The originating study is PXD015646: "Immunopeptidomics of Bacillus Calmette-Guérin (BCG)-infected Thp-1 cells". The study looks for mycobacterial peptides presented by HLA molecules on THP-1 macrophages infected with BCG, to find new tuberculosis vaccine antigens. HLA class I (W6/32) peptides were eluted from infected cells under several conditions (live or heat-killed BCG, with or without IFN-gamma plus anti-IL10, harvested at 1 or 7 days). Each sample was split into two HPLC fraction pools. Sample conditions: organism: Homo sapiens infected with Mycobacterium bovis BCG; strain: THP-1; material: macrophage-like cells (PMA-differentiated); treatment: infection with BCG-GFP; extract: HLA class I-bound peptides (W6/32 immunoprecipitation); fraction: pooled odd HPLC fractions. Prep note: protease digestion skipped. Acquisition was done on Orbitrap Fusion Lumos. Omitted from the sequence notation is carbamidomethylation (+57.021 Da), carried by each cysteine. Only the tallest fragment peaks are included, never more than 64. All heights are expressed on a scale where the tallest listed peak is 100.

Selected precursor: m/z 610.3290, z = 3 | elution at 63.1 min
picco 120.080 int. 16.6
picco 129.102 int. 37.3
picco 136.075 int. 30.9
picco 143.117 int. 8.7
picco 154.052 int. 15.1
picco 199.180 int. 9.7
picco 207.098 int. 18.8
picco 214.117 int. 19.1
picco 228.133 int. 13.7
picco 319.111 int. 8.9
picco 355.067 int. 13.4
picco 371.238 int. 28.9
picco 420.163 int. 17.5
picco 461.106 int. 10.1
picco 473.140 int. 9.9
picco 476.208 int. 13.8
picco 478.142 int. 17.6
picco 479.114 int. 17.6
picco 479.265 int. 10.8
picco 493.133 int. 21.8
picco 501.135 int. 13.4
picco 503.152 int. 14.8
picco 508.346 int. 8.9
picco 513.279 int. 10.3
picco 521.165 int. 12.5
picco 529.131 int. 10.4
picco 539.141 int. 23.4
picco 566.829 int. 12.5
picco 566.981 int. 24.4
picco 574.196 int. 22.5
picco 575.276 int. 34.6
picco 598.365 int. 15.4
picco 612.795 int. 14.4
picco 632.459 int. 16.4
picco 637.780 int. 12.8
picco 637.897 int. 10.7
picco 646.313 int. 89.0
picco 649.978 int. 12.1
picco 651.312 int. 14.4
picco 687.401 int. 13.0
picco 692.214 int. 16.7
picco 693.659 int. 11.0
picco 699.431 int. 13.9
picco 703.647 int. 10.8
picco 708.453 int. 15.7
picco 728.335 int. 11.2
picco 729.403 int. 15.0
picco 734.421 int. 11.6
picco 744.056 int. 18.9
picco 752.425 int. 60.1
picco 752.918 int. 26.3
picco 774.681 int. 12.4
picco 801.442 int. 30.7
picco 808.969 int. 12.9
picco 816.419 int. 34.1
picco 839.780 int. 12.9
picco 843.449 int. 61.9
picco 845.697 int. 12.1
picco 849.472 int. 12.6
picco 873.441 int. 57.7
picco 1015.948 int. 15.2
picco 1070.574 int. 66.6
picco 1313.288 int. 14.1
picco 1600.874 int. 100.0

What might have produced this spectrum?
#1 VQRTLMNLGGLAVARDD: 0.99

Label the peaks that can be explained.
646.313 y6; 1070.574 b10; 843.449 b7; 873.441 y9; 575.276 y5; 816.419 y8; 371.238 int(RTL); 598.365 b5; 729.403 b6; 476.208 y4; 228.133 b2

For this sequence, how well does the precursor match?
Calc. m/z 610.3281, error +1.4 ppm.